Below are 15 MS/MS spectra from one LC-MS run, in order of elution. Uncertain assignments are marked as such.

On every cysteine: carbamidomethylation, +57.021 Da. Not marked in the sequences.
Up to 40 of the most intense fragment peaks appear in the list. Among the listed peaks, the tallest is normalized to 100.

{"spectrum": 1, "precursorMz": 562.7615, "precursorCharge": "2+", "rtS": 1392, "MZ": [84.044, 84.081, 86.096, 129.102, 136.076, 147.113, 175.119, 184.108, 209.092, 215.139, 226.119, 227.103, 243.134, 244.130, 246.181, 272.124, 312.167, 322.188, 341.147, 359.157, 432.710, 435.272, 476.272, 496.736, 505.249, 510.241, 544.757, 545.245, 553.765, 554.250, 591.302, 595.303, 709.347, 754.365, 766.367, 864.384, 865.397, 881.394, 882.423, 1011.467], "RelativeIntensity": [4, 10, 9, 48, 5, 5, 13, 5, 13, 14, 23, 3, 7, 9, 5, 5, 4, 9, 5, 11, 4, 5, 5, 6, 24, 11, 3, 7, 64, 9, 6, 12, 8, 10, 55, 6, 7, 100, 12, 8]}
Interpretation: DKDGNCLFR, 99%
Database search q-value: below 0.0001 | Residues whose order the peaks leave open: none
Matched peaks: y7 881.394, y6 766.367, y8^2 505.249, b2-H2O 226.119, y1 175.119, y4 595.303, b3 359.157, imm K-NH3 84.081, precursor-NH3^2 554.250, imm L/I 86.096, b2 244.130, y2 322.188, y5 709.347, y8-NH3^2 496.736, y3 435.272, b3-H2O 341.147, b2-NH3 227.103

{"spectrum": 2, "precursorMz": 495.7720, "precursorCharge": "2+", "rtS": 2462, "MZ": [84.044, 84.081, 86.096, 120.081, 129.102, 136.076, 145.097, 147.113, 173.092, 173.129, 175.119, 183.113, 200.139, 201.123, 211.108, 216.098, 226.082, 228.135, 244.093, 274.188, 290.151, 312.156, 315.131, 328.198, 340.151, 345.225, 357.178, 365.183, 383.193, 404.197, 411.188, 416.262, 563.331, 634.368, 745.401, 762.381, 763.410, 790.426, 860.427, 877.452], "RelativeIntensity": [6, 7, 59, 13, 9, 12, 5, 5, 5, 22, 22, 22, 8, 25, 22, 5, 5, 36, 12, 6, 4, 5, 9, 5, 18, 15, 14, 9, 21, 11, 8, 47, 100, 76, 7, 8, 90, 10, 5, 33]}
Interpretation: LNEAFAAVR, 99%
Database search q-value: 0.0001 | Residues whose order the peaks leave open: none
Matched peaks: y5 563.331, y7 763.410, y6 634.368, imm L/I 86.096, y4 416.262, b2 228.135, y8 877.452, b2-NH3 211.108, y1 175.119, b3-NH3 340.151, y3 345.225, b3 357.178, imm F 120.081, int(NE) 244.093, int(NEA) 315.131, b4-NH3 411.188, a2 200.139, y7-H2O 745.401, imm E-H2O 84.044, y2 274.188, y8-NH3 860.427, int(NE-CO) 216.098, int(NE-H2O) 226.082, y3-NH3 328.198, int(AFA) 290.151

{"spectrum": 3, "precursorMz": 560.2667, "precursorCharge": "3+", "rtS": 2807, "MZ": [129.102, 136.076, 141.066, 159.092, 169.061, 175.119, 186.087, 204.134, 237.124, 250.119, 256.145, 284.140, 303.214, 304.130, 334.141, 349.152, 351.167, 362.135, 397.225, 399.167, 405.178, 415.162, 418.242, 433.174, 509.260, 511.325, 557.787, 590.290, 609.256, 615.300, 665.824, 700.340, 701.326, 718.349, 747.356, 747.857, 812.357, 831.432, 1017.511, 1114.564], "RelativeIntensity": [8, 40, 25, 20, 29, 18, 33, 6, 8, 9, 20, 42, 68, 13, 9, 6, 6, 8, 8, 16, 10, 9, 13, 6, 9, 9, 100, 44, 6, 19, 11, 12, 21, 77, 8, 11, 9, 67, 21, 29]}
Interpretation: ANYTDPWIQGDDKR, 99%
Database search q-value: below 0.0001 | Residues whose order the peaks leave open: A1-N2, G10-D11
Matched peaks: y9^2 557.787, y6 718.349, y2 303.214, y7 831.432, y5 590.290, int(PW) 284.140, imm Y 136.076, b2 186.087, b2-NH3 169.061, y9 1114.564, y6-NH3 701.326, y8 1017.511, int(PW-CO) 256.145, imm W 159.092, y10^2 615.300, y1 175.119, int(DPW) 399.167, y3 418.242, y6-H2O 700.340, y11^2 665.824, y12^2 isotope 747.857, y8^2 509.260, int(PWI) 397.225, y12^2 747.356, b3 349.152, b4-NH3 433.174, y6-NH3^2 351.167

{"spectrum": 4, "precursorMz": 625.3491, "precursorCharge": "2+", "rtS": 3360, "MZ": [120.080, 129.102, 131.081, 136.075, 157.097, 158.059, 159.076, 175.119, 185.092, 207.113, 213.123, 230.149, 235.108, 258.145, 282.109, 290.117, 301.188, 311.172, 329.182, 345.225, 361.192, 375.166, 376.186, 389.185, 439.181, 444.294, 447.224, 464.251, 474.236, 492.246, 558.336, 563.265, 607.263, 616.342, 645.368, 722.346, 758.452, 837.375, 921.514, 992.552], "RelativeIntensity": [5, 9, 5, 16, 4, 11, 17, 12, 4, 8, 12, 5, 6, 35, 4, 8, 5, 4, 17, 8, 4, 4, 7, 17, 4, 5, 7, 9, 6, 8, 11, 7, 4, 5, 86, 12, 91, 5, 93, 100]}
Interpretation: TGVAYISNVAVR, 99%
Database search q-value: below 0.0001 | Residues whose order the peaks leave open: T1-G2, A10-V11
Matched peaks: y9 992.552, y8 921.514, y7 758.452, y6 645.368, b3 258.145, b4 329.182, b2 159.076, imm Y 136.075, y1 175.119, y5 558.336, int(GV-CO) 129.102, a5 464.251, int(AY-CO) 207.113, b5 492.246, y3 345.225, int(AY) 235.108, b5-H2O 474.236, y4 444.294, precursor-H2O^2 616.342, a2 131.081, a3 230.149, a4 301.188, b4-H2O 311.172, int(GV) 157.097

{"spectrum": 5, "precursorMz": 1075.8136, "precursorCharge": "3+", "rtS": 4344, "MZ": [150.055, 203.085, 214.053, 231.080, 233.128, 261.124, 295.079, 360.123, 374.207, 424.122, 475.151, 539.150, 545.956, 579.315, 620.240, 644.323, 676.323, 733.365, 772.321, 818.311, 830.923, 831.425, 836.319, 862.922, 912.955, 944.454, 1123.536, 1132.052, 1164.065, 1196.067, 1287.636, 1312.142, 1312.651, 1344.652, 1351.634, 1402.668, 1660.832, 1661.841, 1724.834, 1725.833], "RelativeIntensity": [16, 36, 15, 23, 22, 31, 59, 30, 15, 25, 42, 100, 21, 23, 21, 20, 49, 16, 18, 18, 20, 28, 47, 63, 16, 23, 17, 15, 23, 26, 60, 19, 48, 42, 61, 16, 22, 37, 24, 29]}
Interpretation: no confident match

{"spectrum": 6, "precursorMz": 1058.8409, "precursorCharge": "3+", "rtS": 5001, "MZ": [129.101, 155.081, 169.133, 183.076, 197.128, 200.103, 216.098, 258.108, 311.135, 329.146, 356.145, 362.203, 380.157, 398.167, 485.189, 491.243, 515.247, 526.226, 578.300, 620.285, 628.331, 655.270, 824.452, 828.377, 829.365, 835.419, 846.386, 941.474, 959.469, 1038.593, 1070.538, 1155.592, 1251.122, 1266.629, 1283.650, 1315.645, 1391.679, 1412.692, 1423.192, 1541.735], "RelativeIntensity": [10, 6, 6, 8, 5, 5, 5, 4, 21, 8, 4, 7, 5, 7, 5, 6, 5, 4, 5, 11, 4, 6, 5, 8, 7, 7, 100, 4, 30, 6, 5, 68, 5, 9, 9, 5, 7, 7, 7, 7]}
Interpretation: no peptide assigned
Part of the spectrum fits: EAQSQETM(ox)IEEVLKEEQPVLPEEENTK (3+), giving b3 329.146, y3 362.203, y4 491.243, y5 620.285, y7 846.386, y8 959.469, y10 1155.592, y11 1283.650, y12 1412.692, y13 1541.735

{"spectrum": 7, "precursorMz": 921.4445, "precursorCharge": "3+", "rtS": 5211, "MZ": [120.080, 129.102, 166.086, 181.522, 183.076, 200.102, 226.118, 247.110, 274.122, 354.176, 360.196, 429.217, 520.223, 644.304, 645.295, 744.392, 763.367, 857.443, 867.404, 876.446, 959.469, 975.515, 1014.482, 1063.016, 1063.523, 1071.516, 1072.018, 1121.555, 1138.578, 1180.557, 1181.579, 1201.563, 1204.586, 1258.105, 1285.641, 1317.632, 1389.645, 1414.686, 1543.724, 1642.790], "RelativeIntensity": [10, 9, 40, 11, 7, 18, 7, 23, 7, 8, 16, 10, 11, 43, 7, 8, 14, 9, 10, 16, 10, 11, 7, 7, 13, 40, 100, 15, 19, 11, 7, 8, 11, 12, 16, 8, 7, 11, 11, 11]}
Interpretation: unknown

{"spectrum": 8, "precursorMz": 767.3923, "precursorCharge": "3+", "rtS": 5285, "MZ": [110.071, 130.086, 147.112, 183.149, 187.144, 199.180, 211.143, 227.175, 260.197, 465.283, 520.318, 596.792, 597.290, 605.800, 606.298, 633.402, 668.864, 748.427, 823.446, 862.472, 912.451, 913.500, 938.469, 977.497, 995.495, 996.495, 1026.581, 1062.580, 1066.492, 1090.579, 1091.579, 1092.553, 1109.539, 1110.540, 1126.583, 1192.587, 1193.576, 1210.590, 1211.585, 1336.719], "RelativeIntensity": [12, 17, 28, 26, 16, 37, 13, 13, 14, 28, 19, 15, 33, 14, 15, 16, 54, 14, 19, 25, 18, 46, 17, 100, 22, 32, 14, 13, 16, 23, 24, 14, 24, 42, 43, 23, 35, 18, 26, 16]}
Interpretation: unassigned

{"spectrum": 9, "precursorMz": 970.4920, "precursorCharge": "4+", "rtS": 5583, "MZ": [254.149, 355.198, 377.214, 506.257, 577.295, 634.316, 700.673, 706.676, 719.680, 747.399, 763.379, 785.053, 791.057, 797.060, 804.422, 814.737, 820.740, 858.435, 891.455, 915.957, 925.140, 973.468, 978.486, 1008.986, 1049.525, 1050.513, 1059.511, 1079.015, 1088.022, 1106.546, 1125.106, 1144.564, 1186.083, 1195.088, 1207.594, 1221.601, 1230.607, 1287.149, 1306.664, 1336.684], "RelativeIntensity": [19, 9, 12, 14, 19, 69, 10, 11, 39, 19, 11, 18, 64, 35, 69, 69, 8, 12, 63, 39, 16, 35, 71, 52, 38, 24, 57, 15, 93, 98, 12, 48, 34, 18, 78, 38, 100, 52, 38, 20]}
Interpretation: unidentified

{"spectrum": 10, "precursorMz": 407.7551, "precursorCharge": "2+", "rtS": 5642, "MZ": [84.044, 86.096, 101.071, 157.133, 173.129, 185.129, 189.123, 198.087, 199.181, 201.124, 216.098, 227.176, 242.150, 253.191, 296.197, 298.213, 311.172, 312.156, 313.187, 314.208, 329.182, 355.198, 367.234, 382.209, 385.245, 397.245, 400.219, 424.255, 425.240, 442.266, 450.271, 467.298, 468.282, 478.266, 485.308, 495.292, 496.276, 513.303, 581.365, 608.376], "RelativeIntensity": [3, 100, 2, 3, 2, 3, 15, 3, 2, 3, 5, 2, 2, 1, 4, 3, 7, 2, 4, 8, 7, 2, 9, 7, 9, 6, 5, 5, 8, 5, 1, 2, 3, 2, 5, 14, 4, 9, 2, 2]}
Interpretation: QSLLAIIG, 99%
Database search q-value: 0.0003 | Residues whose order the peaks leave open: Q1-S2, I7-G8
Matched peaks: imm L/I 86.096, y2 189.123, b5-H2O 495.292, int(SLLA) 385.245, b5 513.303, b4-NH3 425.240, int(SLL) 314.208, b3 329.182, b3-H2O 311.172, b4 442.266, a5 485.308, b4-H2O 424.255, b2 216.098, int(SLL-H2O) 296.197, b5-NH3 496.276, b2-H2O 198.087, int(LLA) 298.213, int(SL) 201.124, imm Q-NH3 84.044, int(LA-CO) 157.133, int(LA) 185.129, a1 101.071, int(SL-CO) 173.129, b6-H2O 608.376, int(LL) 227.176, int(LL-CO) 199.181, b3-NH3 312.156

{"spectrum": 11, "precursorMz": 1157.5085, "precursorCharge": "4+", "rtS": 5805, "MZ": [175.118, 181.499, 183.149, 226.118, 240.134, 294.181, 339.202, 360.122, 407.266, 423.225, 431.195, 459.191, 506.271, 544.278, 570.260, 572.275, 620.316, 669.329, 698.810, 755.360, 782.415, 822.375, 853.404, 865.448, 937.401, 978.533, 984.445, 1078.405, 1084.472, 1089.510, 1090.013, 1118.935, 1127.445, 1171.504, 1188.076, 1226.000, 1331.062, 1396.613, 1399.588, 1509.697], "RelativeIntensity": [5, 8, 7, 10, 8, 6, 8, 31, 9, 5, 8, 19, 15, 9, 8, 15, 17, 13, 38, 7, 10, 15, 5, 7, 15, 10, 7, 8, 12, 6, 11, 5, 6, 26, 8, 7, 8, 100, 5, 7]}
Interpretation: not identified

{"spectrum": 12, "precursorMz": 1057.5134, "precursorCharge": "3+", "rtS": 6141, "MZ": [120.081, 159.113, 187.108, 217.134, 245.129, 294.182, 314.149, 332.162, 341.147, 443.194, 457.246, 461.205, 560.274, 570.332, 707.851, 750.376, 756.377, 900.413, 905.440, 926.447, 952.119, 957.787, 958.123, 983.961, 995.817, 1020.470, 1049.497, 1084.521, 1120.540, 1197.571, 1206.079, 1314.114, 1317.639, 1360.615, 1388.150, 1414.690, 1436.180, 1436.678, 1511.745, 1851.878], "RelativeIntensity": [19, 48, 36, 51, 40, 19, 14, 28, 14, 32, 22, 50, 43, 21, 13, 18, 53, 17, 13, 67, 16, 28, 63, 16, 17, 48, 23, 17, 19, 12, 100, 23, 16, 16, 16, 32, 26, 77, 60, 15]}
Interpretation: SVIPFSEPFTVDPENPPPEKDYDIYFK, 90%
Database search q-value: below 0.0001 | Residues whose order the peaks leave open: S1-V2, P4-F5, S6-E7, P8-V11, P13-N15, P18-D23, F26-K27
Matched peaks: y20^2 1206.079, y24^2 isotope 1436.678, y15^2 926.447, y24^3 isotope 958.123, y12 1511.745, y12^2 756.377, int(PF-CO) 217.134, int(PFSE) 461.205, a2 159.113, int(PFTVD) 560.274, int(PF) 245.129, b2 187.108, y11 1414.690, int(PFS) 332.162, y24^3 957.787, y24^2 1436.180, y22^2 1314.114, y3 457.246, y4 570.332, y2 294.182, imm F 120.081, y16^2 983.961, y10 1317.639, y15 1851.878, int(PEN) 341.147, int(PFS-H2O) 314.149, y11^2 707.851, y20-NH3^2 1197.571

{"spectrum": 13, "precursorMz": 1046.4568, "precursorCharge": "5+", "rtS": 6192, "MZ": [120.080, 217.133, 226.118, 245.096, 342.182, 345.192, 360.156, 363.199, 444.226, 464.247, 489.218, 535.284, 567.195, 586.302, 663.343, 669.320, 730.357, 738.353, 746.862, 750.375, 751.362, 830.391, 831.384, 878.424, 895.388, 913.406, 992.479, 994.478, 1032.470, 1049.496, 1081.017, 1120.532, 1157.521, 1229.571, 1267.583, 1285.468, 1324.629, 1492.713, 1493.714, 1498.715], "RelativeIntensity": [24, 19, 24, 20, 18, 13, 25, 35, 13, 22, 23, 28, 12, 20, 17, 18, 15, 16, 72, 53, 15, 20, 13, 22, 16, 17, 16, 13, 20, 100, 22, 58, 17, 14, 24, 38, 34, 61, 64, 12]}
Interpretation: none found

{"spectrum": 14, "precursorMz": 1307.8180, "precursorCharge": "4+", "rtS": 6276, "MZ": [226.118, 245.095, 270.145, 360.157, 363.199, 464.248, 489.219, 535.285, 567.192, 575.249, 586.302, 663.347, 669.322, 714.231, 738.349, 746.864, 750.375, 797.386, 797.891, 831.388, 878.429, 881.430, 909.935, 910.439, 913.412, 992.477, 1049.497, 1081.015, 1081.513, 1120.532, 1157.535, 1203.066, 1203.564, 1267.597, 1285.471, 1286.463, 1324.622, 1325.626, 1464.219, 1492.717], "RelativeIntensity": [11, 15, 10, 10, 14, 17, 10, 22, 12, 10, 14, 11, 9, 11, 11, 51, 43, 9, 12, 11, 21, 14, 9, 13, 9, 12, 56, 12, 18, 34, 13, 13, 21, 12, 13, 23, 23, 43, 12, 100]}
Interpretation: not identified

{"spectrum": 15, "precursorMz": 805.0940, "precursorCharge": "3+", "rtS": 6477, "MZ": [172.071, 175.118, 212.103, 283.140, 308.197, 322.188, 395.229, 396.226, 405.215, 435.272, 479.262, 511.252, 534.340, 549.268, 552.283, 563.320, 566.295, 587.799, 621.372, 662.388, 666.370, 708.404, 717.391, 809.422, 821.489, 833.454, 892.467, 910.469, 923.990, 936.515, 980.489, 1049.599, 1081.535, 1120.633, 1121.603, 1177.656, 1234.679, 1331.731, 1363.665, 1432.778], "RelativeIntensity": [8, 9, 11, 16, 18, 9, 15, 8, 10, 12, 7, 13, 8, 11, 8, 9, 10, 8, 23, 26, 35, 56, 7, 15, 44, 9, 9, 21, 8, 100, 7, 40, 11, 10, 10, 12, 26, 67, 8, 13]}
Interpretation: no confident match
Part of the spectrum fits: GNPPISPAVM(ox)TPGGAIDLSSVLFR (3+), giving b2 172.071, y1 175.118, y2 322.188, y3 435.272, b5 479.262, y4 534.340, b6 566.295, y5 621.372, y6 708.404, y7 821.489, b9 833.454, y8 936.515, b10 980.489, y9 1049.599, b11 1081.535, y10 1120.633, y11 1177.656, y12 1234.679, y13 1331.731, b15 1363.665, y14 1432.778

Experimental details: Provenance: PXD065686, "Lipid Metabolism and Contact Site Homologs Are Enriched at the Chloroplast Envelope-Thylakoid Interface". The sample originates from Lathyrus oleraceus. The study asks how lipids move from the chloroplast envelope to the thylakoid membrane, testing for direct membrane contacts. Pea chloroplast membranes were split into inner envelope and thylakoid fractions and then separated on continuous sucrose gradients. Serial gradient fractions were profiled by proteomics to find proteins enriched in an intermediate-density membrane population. Recorded for this sample: material: chloroplast membrane fraction; extract: sucrose gradient membrane fraction, in-gel tryptic digest. Peptides were produced with trypsin as the protease. MS instrument: Orbitrap Eclipse.